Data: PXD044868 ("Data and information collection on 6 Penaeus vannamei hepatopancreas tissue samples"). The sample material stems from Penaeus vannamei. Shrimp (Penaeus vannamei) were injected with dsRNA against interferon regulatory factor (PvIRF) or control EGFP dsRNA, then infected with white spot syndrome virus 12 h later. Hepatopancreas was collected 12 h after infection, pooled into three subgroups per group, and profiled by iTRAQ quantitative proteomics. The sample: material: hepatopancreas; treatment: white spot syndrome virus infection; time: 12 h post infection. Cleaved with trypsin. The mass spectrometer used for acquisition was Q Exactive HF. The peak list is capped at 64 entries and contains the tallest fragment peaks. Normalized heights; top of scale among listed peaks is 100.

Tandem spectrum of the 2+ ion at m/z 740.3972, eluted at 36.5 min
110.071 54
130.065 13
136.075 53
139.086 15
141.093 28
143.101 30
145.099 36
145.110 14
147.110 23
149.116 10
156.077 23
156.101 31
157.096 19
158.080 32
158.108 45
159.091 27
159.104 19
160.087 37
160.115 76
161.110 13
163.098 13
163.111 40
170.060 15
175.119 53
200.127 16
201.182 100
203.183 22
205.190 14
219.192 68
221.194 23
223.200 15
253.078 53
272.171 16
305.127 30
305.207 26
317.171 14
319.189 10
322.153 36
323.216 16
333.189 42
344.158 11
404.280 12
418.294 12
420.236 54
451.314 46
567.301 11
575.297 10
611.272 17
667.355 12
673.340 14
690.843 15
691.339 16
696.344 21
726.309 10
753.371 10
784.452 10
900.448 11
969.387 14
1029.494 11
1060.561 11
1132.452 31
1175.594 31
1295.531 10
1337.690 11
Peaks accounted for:
- y1+, 451.31
- y4+, 784.45
- y6+, 1060.56
- b1+, 420.24
- b2+, 567.30
- b3+, 696.34
- b4+, 753.37
- b5+, 900.45
- b6+, 1029.49
Possible sequences: {"[+304.2054]-DFEGFEK[+304.2054]": "high, 90%"}
Modified residues: an iTRAQ 8-plex tag on the N-terminus and an iTRAQ 8-plex tag on K7 | Monoisotopic mass: 1478.7867 Da | Error: -4.6 ppm | Explained intensity: 11% | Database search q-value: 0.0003 | Neutral mass: 1478.780 Da